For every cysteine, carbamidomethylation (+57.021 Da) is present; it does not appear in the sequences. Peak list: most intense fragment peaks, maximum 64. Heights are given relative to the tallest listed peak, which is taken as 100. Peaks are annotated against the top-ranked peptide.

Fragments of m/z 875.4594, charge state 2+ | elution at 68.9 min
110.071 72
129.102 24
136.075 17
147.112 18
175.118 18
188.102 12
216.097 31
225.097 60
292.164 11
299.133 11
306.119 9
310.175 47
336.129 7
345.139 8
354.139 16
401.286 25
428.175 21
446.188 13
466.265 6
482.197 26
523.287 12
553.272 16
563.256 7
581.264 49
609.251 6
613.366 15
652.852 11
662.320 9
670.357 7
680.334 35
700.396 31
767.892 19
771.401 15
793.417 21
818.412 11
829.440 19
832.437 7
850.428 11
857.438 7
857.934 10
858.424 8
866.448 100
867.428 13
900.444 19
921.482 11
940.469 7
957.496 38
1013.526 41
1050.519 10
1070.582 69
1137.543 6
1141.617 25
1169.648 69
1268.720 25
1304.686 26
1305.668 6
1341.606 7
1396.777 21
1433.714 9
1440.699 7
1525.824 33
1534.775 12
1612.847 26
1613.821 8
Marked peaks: imm(H) 110.071; y1 175.118; b2 225.097; b3-H2O 336.129; internal-SEQ 345.139; b3 354.139; y3 401.286; b4 482.197; a5 553.272; b5-H2O 563.256; b5 581.264; y5 613.366; b6-H2O 662.320; b6 680.334; y6 700.396; b7 793.417; y7 829.440; precursor-H2O^2 866.448; b8 921.482; y8-NH3 940.469; y8 957.496; b9 1050.519; y9 1070.582; b10 1137.543; y10 1169.648; y11 1268.720; y12 1396.777; y13 1525.824; y14 1612.847
Top candidate: HSEQVVLQESPDILR [0.99]
Modified residues: none
Precursor mass error: -0.8 ppm
Order not shown by the fragments: P11-D12
Likely co-fragmented peptide: NTTEYKLETFGGVYK/2 at m/z 875.44, with y1 147.112; b2 216.097; y2 310.175; b4 446.188; y4 466.265; y5 523.287; b5 609.251; y6 670.357; y7 771.401; b7 850.428; y8 900.444; y9 1013.526; y10 1141.617; y11 1304.686; b13 1440.699; y13 1534.775

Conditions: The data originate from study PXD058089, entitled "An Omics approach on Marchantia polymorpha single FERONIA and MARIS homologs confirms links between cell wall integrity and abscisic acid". Origin (species): Marchantia polymorpha. Conditions of this sample: run type: fraction series; material: thallus with rhizoids; pooled conditions: Tak-1, Tak-2, Mpfer-1, Mpmri-1; extract: strong cation exchange fractionation; fraction: SCX fraction 8. The digestion used trypsin. These are HCD spectra acquired on Q Exactive Plus.